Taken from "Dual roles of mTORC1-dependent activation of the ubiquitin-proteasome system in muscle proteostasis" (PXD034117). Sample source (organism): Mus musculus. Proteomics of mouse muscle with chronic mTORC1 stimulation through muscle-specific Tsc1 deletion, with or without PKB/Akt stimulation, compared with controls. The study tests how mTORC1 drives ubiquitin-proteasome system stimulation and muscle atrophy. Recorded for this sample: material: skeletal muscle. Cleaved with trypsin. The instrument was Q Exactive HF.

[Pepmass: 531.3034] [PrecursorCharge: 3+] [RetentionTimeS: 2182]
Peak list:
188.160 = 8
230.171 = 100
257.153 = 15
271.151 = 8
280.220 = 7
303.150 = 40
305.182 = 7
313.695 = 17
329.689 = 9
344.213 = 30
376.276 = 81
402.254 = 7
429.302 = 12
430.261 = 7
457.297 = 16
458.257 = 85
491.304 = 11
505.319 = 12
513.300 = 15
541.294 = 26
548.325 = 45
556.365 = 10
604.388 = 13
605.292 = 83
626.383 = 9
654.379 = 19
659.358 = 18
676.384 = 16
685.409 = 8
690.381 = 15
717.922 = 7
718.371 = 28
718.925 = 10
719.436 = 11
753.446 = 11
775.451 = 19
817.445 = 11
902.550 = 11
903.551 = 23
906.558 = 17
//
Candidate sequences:
- (tmt)-NNM(ox)IVVQGDK(tmt): 99%
Modified residues: a TMT 6/10/11-plex tag on the N-terminus, oxidation on M3 and a TMT 6/10/11-plex tag on K10
Chemical formula: C62[13C]8H120N16[15N]2O21S
Monoisotopic mass: 1590.8805 Da
Precursor error: +4.9 ppm
Cleavages seen: 9 of 9
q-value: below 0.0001
Protein: Titin (Ttn, A2ASS6)
Species: Mus musculus
Precursor neutral mass: 1590.888 Da
Stretches of unproven order: none
Peaks accounted for: intact tag at 230.171; b2 at 458.257; b3 at 605.292; y1 at 376.276; y3 at 548.325; b1 at 344.213; b4 at 718.371; b3-CH4SO at 541.294; b4-CH4SO at 654.379; y5 at 775.451; y4-NH3 at 659.358; y4 at 676.384; a4 at 690.381; b5 at 817.445; b5-CH4SO at 753.446; y2 at 491.304; y4-H2O^2 at 329.689; a2 at 430.261